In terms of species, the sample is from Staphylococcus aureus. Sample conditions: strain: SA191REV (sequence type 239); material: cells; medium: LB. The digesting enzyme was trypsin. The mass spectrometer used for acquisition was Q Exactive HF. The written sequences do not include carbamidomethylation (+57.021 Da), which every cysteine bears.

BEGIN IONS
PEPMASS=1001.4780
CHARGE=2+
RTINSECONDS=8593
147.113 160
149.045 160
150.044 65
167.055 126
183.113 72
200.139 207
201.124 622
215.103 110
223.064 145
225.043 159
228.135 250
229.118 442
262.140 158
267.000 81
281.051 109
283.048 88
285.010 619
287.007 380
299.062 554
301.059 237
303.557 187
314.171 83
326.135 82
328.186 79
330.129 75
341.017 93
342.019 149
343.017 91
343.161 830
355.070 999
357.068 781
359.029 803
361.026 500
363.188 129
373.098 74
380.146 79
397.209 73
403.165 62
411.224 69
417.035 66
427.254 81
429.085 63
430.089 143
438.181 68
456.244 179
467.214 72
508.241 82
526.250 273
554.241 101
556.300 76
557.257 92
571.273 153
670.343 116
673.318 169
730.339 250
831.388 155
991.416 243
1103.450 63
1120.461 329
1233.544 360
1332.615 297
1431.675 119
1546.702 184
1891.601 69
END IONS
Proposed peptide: DLNIDVVLECTGFYTDK
Est. probability: 99%
Modifications: only the fixed ones | Error: +0.7 ppm | Intensity explained: 42% | Cleavages seen: 15 of 16 | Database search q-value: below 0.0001 | Observed mass: 2000.941 Da
Interpreted peaks:
147.113  y1 +K
262.140  y2 +D
363.188  y3 +T
526.250  y4 +Y
673.318  y5 +F
730.339  y6 +G
831.388  y7 +T
991.416  y8 +C
1120.461  y9 +E
1233.544  y10 +L
1332.615  y11 +V
1431.675  y12 +V
1546.702  y13 +D
229.118  b2 +DL
343.161  b3 +N
456.244  b4 +I
571.273  b5 +D
670.343  b6 +V
508.241  y4-H2O
326.135  b3-NH3
554.241  b5-NH3
201.124  a2
314.171  internal DVV
328.186  internal IDV
380.146  internal YTD
403.165  internal LEC
427.254  internal IDVV